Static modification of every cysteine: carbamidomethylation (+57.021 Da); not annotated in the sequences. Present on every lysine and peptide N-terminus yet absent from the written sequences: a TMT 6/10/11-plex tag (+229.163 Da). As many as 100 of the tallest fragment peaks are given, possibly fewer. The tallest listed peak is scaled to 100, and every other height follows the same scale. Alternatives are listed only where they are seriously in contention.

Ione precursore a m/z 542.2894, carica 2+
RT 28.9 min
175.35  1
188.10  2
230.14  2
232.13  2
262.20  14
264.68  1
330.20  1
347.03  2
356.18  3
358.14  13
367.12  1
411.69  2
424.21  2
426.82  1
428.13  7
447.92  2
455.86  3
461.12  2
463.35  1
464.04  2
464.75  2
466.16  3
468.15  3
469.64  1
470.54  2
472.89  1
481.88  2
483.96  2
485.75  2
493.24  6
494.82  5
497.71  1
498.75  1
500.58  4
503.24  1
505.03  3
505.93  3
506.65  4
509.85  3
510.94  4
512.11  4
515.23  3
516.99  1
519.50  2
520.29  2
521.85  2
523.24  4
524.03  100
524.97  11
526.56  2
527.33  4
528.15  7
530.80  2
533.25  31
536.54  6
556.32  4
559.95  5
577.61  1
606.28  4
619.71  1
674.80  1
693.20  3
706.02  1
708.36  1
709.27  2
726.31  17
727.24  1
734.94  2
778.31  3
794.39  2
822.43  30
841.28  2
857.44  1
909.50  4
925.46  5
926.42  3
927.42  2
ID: QPTHESR
Confidence: moderate
Precursor neutral mass: 1082.564 Da
Ion assignments:
y2+	262.20
b1+	358.14
precursor-H2O++	533.25
b3+	556.32
y6+	726.31
y6+ M+1	727.24
a5+	794.39
b5+	822.43
b6+	909.50

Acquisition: The specimen is from Rattus norvegicus. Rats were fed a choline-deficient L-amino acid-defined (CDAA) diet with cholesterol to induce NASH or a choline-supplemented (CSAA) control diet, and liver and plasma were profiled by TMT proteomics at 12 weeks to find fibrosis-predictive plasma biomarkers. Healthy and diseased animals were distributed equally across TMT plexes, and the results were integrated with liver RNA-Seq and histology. Conditions of this sample: strain: Han Wistar (RjHan:WI); time: 12 weeks on diet; diet: CDAA and CSAA animals mixed in one TMT plex. The peptides come from proteins digested with trypsin. Instrument used: Orbitrap Fusion Lumos. Fragmentation used: CID. Fragment tolerance: 0.5 m/z.